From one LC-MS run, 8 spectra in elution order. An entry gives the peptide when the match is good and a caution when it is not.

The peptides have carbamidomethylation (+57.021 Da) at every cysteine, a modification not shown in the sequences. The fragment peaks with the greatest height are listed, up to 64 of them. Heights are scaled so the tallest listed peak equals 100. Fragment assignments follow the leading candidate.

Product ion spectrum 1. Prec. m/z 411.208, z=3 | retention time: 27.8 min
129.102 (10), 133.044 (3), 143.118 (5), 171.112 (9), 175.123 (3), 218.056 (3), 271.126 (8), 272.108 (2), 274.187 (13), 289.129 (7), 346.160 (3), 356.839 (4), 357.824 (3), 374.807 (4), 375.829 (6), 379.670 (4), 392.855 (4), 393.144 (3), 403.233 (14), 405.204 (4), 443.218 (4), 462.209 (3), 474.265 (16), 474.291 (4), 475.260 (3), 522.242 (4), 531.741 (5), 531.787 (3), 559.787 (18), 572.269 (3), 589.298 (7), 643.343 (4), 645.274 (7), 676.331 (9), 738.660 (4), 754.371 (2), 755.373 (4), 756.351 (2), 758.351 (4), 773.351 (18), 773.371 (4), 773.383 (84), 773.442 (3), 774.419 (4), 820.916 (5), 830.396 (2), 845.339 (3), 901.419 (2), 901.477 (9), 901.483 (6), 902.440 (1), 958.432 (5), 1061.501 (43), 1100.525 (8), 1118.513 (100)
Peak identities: {"274.187": "y2 +VR", "403.233": "y3 +E", "474.265": "y4 +A", "589.298": "y5 +D", "676.331": "y6 +S", "773.383": "y7 +P", "901.477": "y8 +K", "1061.501": "y9 +C", "1118.513": "y10 +G", "171.112": "b2 +LG", "758.351": "b7", "958.432": "b9 +AE", "572.269": "y5-NH3", "755.373": "y7-H2O", "756.351": "y7-NH3", "522.242": "y9-H2O^2", "1100.525": "y10-H2O", "143.118": "a2", "405.204": "p-H2O^3", "133.044": "immonium C(cam)"}
Hits: {"LGCKPSDAEVR": "99%"}
Elemental formula: C50H86N16O18S
Calculated monoisotopic mass: 1230.6027 Da
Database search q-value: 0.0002

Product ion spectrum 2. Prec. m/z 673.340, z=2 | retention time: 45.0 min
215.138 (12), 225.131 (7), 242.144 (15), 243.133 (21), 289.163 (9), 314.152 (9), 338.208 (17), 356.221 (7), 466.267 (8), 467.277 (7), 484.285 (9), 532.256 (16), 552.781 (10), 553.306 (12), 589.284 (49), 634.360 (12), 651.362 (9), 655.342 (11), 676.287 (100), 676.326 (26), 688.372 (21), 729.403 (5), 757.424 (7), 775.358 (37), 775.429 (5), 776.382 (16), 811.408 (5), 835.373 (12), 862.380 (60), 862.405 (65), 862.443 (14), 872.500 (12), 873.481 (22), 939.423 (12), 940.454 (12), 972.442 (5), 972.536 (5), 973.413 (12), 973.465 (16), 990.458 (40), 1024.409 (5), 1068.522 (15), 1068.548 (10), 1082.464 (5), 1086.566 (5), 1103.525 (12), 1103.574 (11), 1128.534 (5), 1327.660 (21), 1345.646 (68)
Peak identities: {"289.163": "y2 +NR", "532.256": "y4 +NE", "676.287": "y6 +SG", "775.358": "y7 +V", "862.405": "y8 +S", "990.458": "y9 +Q", "1103.525": "y10 +L", "243.133": "b2 +EL", "356.221": "b3 +L", "484.285": "b4 +Q", "972.442": "y9-H2O", "338.208": "b3-H2O", "466.267": "b4-H2O", "553.306": "b5-H2O", "215.138": "a2"}
Hits: {"ELLQSVSGNENR": "99%"}
Elemental formula: C54H92N18O22
Calculated monoisotopic mass: 1344.6634 Da
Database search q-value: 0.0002

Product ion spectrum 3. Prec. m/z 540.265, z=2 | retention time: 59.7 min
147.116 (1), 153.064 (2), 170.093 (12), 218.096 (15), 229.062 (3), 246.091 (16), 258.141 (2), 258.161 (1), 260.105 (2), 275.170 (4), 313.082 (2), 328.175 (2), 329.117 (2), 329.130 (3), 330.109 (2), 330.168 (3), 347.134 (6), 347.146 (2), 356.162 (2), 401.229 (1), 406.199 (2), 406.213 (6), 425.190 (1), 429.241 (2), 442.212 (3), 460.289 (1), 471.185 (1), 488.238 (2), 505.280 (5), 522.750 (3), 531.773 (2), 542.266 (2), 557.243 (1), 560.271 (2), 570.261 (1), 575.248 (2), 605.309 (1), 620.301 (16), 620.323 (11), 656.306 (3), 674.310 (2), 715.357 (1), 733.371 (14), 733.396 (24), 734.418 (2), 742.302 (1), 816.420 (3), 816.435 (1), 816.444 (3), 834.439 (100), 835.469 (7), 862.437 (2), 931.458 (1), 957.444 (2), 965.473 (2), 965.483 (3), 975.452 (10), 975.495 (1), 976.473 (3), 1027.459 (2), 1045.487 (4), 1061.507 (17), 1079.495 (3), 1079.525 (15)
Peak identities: {"275.170": "y2 +QK", "406.213": "y3 +M", "505.280": "y4 +V", "620.301": "y5 +D", "733.396": "y6 +I", "834.439": "y7 +T", "965.483": "y8 +M", "246.091": "b2 +NM", "347.134": "b3 +T", "575.248": "b5 +ID", "674.310": "b6 +V", "258.141": "y2-NH3", "816.435": "y7-H2O", "229.062": "b2-NH3", "329.130": "b3-H2O", "330.109": "b3-NH3", "442.212": "b4-H2O", "557.243": "b5-H2O", "656.306": "b6-H2O", "218.096": "a2", "1079.525": "p", "260.105": "MQ internal", "330.168": "TID internal"}
Hits: {"NMTIDVMQK": "99%"}
Elemental formula: C44H78N12O15S2
Calculated monoisotopic mass: 1078.5151 Da
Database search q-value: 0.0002

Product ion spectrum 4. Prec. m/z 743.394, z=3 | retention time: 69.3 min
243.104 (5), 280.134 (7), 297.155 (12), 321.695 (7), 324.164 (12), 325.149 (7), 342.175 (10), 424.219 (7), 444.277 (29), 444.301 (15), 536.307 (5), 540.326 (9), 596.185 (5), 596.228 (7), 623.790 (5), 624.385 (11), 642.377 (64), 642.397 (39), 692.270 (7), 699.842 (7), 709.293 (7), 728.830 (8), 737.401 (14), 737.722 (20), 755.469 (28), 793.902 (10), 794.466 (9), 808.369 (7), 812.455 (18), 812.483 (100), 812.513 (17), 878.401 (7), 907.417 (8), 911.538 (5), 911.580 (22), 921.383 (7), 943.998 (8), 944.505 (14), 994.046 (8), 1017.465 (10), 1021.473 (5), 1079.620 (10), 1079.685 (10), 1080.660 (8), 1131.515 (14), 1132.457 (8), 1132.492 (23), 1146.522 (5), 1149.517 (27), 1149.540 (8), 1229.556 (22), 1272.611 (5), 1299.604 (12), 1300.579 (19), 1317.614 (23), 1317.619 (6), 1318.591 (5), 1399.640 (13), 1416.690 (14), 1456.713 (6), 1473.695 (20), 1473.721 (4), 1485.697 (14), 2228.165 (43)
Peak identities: {"444.277": "y4", "642.377": "y6 +PT", "321.695": "y6^2", "755.469": "y7 +L", "812.483": "y8 +G", "540.326": "y11^2 +PAV", "943.998": "y18^2", "243.104": "b2 +QN", "342.175": "b3 +V", "1149.517": "b10", "623.790": "b11^2 +P", "1317.619": "b12 +A", "1416.690": "b13 +V", "1473.721": "b14 +G", "793.902": "b15^2 +L", "794.466": "y8-H2O", "324.164": "b3-H2O", "325.149": "b3-NH3", "424.219": "b4-NH3", "1017.465": "b9-NH3", "1131.515": "b10-H2O", "1132.492": "b10-NH3", "1229.556": "b11-NH3", "1299.604": "b12-H2O", "1300.579": "b12-NH3", "1399.640": "b13-NH3", "699.842": "b13-H2O^2", "728.830": "b14-NH3^2", "737.401": "p-H2O^3", "737.722": "p-NH3^3", "2228.165": "p", "944.505": "y18^2 13C"}
Hits: {"QNVVINHNDDPAVGLPTPVTK": "90%"}
Elemental formula: C97H158N28O32
Calculated monoisotopic mass: 2227.1597 Da
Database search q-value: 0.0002

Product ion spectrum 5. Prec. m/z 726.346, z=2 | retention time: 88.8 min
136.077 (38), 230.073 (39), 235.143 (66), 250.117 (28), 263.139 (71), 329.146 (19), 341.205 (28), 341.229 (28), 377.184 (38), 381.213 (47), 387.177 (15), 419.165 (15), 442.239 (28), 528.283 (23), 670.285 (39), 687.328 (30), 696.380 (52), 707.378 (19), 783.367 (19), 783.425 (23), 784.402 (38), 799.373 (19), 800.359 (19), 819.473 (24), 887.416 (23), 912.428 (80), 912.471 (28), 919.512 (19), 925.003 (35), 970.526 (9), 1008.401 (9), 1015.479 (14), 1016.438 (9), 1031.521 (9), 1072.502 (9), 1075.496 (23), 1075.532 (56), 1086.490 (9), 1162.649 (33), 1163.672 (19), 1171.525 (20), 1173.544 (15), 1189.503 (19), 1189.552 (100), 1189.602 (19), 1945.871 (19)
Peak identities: {"381.213": "y3 +SFK", "528.283": "y4 +F", "696.380": "y6 +PA", "1075.496": "y9 +YES", "1189.552": "y10 +N", "263.139": "b2 +YV", "377.184": "b3 +N", "1171.525": "y10-H2O", "235.143": "a2", "136.077": "immonium Y"}
Hits: {"YVNYESPAFSFK": "90%"}
Elemental formula: C70H94N14O20
Calculated monoisotopic mass: 1450.6769 Da
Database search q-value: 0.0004

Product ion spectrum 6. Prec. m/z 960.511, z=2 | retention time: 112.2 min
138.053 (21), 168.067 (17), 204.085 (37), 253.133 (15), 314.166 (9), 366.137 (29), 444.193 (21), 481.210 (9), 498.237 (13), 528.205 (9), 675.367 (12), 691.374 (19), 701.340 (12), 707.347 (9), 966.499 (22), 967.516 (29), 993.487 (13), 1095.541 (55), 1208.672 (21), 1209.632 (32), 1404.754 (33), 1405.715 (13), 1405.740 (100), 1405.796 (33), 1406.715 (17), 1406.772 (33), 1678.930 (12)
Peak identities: {"675.367": "y6", "966.499": "y9 +SFG", "1095.541": "y10 +E", "1404.754": "y13 +PVL"}
Hits: {"VLDSTPVLESFGNATTIR": "60%"}

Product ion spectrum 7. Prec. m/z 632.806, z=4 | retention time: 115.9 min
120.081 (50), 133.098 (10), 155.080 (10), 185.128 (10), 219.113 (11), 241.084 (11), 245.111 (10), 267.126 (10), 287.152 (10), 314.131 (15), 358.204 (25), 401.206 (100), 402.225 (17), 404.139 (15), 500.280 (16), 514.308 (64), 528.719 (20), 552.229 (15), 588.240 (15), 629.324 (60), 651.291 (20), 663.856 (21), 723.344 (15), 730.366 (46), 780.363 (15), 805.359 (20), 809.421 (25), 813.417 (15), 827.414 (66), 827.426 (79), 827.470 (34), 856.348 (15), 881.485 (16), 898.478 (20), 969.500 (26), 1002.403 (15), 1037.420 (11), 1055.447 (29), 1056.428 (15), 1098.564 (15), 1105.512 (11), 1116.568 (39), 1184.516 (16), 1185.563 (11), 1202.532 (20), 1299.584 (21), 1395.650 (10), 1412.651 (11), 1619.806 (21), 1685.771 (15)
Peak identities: {"514.308": "y4", "629.324": "y5 +D", "730.366": "y6 +T", "827.426": "y7 +P", "898.478": "y8 +A", "969.500": "y9 +A", "1116.568": "y10 +F", "663.856": "y12^2 +PI", "651.291": "b6", "1055.447": "b9 +EQM[Oxidation]", "1412.651": "b12 +FPI", "809.421": "y7-H2O", "1098.564": "y10-H2O", "1037.420": "b9-H2O", "1184.516": "b10-H2O", "219.113": "FA internal", "120.081": "immonium F"}
Hits: {"LSASYEEQM[Oxidation]FPIFAAPTDIPER": "90%"}
Elemental formula: C114H170N26O37S
Calculated monoisotopic mass: 2527.1941 Da
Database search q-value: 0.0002

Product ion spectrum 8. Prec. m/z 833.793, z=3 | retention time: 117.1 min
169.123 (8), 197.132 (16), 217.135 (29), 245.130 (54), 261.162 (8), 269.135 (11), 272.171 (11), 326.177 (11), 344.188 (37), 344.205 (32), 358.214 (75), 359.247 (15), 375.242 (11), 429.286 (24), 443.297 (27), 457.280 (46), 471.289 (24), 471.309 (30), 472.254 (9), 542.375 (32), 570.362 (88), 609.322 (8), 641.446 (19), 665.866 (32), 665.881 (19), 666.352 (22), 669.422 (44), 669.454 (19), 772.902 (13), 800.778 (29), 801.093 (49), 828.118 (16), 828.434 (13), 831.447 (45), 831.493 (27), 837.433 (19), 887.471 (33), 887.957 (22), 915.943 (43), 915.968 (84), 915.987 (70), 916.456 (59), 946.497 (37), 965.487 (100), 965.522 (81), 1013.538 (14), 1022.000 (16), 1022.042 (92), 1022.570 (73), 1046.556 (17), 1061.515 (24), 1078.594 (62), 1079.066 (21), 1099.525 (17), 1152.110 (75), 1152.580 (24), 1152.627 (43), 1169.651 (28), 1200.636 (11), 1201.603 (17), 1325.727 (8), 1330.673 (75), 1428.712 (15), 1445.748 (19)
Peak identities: {"375.242": "y3 +SLR", "946.497": "y9", "1061.515": "y10 +D", "609.322": "y11^2 +R", "665.866": "y12^2 +L", "1445.748": "y13 +D", "772.902": "y14^2 +V", "887.471": "y16^2 +TQ", "915.968": "y17^2 +G", "965.487": "y18^2 +V", "1022.042": "y19^2 +L", "1078.594": "y20^2 +L", "1152.110": "y21^2 +F", "1200.636": "y22^2 +P", "197.132": "b2 +VP", "457.280": "b4 +FL", "570.362": "b5 +L", "669.422": "b6 +V", "1169.651": "b11", "358.214": "y3-NH3", "472.254": "y4-NH3", "1428.712": "y13-NH3", "828.434": "y15-NH3^2", "1013.538": "y19-NH3^2", "1152.627": "b11-NH3", "429.286": "a4", "828.118": "p-NH3^3", "217.135": "PF-CO internal", "245.130": "PF internal"}
Hits: {"VPFLLVGTQVDLRDDGATINSLR": "99%"}
Elemental formula: C110H183N31O35
Calculated monoisotopic mass: 2498.3493 Da
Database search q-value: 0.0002

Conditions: Sample organism: Fasciola hepatica. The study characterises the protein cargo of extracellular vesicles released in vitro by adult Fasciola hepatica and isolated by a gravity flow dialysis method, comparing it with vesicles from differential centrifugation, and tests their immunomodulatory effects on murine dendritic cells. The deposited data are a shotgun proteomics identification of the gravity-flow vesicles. Extracellular vesicles from 5 h adult worm excretory-secretory culture, concentrated by gravity flow dialysis (1000 kDa) and 0.2 µm filtered; in-solution trypsin digestion, C18 stage tip, nanoLC-ESI-MS/MS on Orbitrap Fusion, Mascot/Scaffold search. Conditions of this sample: material: extracellular vesicles from excretory-secretory products; time: adult stage, 5 h culture; extract: gravity flow dialysis isolation. The protein sample was treated with trypsin for digestion.